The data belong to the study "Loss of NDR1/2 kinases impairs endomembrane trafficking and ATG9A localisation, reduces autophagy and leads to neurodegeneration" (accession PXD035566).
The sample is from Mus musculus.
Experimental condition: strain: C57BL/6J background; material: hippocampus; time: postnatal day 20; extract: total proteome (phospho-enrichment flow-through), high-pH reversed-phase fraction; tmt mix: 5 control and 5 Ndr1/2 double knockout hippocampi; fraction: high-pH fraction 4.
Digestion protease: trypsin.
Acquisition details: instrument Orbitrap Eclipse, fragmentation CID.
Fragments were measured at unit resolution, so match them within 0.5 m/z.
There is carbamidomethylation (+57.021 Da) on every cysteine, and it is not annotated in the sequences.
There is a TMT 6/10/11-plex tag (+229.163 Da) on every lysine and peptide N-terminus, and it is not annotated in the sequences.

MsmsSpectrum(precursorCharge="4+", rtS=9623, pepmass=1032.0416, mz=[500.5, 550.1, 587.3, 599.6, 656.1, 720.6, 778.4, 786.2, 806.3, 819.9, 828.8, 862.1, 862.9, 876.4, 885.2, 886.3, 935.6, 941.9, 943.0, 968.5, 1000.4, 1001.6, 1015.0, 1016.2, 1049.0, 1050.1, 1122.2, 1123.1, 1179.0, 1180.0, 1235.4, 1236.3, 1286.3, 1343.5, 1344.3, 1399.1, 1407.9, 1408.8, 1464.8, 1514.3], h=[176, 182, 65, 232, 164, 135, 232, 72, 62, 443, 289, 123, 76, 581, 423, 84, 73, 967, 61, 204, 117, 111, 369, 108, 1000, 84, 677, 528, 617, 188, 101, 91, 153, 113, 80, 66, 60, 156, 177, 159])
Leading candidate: EVLSGFHVVLEDTLLFPEGGGQPDDRGTINDISVLR via the M+1 peak
Estimated confidence: possible, 40%
Alternatives: EVLSGFHVVLEDTLLFPEGGGQPDDRGTIN(deam)DISVLR, unlikely, 30%; EVLSGFHVVLEDTLLFPEGGGQ(deam)PDDRGTINDISVLR, unlikely, 15%
Measured neutral mass: 4124.137 Da (M+1 peak)
Fragment matches (best match): 500.5 b7²⁺, 550.1 b8²⁺, 587.3 y5, 599.6 b9²⁺, 656.1 b10²⁺, 720.6 b11²⁺, 778.4 b12²⁺, 828.8 b13²⁺, 885.2 b14²⁺, 935.6 y18²⁺, 941.9 b15²⁺, 1000.4 y19²⁺, 1015.0 b16²⁺, 1049.0 y20²⁺, 1122.2 y21²⁺, 1179.0 y22²⁺, 1235.4 y23²⁺, 1343.5 y25²⁺, 1407.9 y26²⁺, 1514.3 y28²⁺